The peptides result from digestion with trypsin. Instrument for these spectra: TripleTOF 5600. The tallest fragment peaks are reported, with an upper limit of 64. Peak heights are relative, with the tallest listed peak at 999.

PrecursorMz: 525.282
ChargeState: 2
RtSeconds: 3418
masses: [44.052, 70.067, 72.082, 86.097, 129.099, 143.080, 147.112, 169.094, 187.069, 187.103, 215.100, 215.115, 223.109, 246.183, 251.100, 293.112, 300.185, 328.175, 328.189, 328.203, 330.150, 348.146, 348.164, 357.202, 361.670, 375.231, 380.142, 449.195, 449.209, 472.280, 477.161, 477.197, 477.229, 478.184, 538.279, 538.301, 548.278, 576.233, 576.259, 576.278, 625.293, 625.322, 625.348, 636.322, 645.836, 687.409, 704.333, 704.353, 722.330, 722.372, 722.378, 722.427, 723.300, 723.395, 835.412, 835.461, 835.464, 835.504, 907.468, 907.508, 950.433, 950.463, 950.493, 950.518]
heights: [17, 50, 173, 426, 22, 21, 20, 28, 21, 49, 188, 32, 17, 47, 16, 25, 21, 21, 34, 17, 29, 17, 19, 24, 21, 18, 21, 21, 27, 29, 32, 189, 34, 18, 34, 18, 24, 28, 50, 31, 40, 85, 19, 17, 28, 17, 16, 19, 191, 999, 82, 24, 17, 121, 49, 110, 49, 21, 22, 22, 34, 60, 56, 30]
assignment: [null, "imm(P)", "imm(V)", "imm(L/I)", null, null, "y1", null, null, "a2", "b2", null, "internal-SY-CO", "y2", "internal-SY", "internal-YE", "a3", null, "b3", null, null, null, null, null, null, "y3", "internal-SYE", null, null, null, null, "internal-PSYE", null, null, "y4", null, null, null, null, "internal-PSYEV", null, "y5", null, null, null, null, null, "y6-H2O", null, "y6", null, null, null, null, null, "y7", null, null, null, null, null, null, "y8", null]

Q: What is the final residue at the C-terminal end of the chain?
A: K, lysine.

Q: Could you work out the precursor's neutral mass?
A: M = (m/z − 1.00728) × 2 = 1048.549 Da.

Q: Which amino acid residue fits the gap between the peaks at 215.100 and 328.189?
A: Gap 113.089: leucine or isoleucine (L/I), residue mass 113.084.

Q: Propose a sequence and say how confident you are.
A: VDIPSYEVK
Certainty: high, 99%
Runners-up: none